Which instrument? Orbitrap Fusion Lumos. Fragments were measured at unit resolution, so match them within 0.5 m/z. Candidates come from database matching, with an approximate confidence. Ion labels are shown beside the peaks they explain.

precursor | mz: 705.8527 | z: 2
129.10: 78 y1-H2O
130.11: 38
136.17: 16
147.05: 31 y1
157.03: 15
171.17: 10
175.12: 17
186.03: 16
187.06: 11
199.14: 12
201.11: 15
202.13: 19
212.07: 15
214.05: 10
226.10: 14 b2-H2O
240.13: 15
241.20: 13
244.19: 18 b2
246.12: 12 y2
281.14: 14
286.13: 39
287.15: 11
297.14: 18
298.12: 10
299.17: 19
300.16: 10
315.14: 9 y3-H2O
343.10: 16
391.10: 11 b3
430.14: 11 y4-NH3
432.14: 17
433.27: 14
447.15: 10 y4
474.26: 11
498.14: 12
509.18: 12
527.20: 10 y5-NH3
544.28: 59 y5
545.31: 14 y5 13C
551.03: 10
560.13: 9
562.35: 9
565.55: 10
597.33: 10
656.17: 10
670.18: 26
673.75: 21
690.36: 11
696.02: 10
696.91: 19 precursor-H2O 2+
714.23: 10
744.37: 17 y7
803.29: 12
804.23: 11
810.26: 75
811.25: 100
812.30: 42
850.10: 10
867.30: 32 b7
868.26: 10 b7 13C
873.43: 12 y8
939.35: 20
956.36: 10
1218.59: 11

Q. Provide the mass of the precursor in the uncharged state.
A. Neutral mass: 1409.691 Da; formula: (m/z − 1.00728) × 2.

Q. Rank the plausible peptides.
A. KDFM[+15.9949]ESLPNSVK (99%)

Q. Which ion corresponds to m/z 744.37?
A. The ion at m/z 744.37 is y7, corresponding to the last 7 residues (SLPNSVK), charge 1+.